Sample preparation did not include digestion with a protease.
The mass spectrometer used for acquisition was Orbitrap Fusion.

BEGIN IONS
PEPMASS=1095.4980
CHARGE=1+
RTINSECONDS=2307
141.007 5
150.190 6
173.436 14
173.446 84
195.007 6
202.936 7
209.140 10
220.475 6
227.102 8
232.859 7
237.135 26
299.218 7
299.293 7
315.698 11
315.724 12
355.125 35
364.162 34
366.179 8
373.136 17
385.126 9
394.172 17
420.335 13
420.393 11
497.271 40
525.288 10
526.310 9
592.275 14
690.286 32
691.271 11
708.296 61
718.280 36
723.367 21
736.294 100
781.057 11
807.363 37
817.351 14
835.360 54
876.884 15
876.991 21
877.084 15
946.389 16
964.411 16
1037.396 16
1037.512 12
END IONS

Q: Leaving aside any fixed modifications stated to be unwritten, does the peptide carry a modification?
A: No, there is none to report.

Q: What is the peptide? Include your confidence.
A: EENPEHVEI (confidence 99%)

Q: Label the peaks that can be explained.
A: 736.294: b6 | 708.296: a6 | 835.360: b7 | 497.271: y4 | 807.363: a7 | 718.280: b6-H2O | 364.162: internal PEH | 723.367: y6 | 373.136: b3 | 946.389: b8-H2O | 964.411: b8 | 817.351: b7-H2O | 592.275: internal PEHVE | 366.179: internal EHV

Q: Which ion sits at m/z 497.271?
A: m/z 497.271 = y4; the last 4 residues (HVEI), charge 1+.

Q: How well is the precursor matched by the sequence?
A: The error is +2.5 ppm, given a calculated m/z of 1095.4953.